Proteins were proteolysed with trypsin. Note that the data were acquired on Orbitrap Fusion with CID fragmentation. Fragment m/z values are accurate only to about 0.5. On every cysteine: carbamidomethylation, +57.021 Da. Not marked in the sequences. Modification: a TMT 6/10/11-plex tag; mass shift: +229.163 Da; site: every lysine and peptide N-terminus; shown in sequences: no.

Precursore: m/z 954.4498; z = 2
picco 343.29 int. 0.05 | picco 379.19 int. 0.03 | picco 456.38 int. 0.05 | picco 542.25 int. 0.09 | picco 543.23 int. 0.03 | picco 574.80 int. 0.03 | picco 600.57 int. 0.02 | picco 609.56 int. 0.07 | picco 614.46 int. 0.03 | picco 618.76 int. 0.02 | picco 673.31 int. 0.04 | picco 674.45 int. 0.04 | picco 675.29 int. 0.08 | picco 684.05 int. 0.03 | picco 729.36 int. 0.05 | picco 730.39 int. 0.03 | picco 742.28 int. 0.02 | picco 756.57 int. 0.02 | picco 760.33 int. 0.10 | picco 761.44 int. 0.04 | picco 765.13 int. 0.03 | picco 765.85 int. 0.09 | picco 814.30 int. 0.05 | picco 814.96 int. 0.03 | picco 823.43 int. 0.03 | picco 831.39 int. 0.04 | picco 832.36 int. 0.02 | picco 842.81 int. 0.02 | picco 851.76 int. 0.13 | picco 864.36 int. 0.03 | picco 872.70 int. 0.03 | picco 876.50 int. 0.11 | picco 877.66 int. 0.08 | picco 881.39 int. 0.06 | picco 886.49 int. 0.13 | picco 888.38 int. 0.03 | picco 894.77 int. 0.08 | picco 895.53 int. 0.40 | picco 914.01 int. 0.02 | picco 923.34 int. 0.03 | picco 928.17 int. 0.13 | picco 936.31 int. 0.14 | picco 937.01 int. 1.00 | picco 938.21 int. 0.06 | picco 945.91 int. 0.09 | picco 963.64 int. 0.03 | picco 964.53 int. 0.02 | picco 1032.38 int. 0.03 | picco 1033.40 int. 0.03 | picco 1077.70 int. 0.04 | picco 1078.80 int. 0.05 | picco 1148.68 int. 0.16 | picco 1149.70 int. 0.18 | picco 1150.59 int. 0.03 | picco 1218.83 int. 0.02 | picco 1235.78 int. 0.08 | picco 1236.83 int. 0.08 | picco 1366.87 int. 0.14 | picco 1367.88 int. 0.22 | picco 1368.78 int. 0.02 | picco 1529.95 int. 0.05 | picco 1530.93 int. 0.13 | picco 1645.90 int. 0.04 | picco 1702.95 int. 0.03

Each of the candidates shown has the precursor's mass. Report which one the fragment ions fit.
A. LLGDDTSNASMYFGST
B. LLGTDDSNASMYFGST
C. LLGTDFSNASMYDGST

Answer: C
Compare the matched b and y ions: 2 for A, 4 for B and 17 for C.

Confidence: 99%
Marked peaks:
379.19  y4
542.25  y5
673.31  y6
760.33  y7
831.39  y8
1032.38  y10
343.29  b1
456.38  b2
614.46  b4
729.36  b5
876.50  b6
963.64  b7
1077.70  b8
1148.68  b9
1235.78  b10
1366.87  b11
742.28  y7-H2O
543.23  y5+i
730.39  b5+i
761.44  y7+i
832.36  y8+i